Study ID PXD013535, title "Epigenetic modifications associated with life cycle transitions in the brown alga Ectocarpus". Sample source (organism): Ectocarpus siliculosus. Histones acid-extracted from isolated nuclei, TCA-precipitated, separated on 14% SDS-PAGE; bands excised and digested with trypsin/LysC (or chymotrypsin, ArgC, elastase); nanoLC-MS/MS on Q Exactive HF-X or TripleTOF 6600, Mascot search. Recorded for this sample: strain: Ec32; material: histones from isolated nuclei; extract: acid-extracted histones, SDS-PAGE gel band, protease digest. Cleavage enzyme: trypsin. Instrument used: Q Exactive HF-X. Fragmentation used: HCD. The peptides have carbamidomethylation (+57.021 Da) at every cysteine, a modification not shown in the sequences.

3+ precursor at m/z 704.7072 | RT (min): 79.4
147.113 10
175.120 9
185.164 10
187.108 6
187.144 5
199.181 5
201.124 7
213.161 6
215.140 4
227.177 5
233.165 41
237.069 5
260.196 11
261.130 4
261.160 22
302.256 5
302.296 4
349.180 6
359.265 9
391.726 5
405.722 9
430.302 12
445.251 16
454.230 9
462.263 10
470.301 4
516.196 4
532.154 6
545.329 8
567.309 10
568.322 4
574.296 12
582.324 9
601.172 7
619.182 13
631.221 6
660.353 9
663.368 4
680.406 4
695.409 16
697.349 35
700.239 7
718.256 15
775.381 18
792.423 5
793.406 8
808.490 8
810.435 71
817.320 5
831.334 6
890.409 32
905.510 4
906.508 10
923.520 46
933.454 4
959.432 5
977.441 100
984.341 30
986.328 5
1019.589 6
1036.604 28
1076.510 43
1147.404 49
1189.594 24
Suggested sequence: DLKPENLLLVSDDDDAVIK
Probability: 99%
Modifications: none
Theoretical neutral mass: 2111.0998 Da
Error: -0.0 ppm
Matched intensity: 60%
Bond coverage: 13 of 18
Protein match: non-specific serine/threonine protein kinase (CAMK, D8LK20)
Location: 192-210
Precursor neutral mass: 2111.100 Da
Order not fixed by the main ion series: D1-N6
Peak identities:
147.113 10 y_1
175.120 9 n/a
185.164 10 LV-CO internal
187.108 6 VS internal
187.144 5 n/a
199.181 5 LL-CO internal
201.124 7 a_2
213.161 6 LV internal
215.140 4 n/a
227.177 5 LL internal
233.165 41 n/a
237.069 5 n/a
260.196 11 y_2
261.130 4 n/a
261.160 22 n/a
302.256 5 n/a
302.296 4 n/a
349.180 6 b_6 2+
359.265 9 y_3
391.726 5 n/a
405.722 9 b_7 2+
430.302 12 y_4
445.251 16 n/a
454.230 9 PENL internal
462.263 10 b_8 2+
470.301 4 n/a
516.196 4 n/a
532.154 6 n/a
545.329 8 y_5
567.309 10 n/a
568.322 4 n/a
574.296 12 n/a
582.324 9 n/a
601.172 7 n/a
619.182 13 n/a
631.221 6 n/a
660.353 9 y_6
663.368 4 n/a
680.406 4 n/a
695.409 16 n/a
697.349 35 b_6
700.239 7 n/a
718.256 15 n/a
775.381 18 y_7
792.423 5 b_7-H2O
793.406 8 b_7-NH3
808.490 8 n/a
810.435 71 b_7
817.320 5 n/a
831.334 6 n/a
890.409 32 y_8
905.510 4 b_8-H2O
906.508 10 n/a
923.520 46 b_8
933.454 4 n/a
959.432 5 y_9-H2O
977.441 100 y_9
984.341 30 n/a
986.328 5 n/a
1019.589 6 n/a
1036.604 28 b_9
1076.510 43 y_10
1147.404 49 n/a
1189.594 24 y_11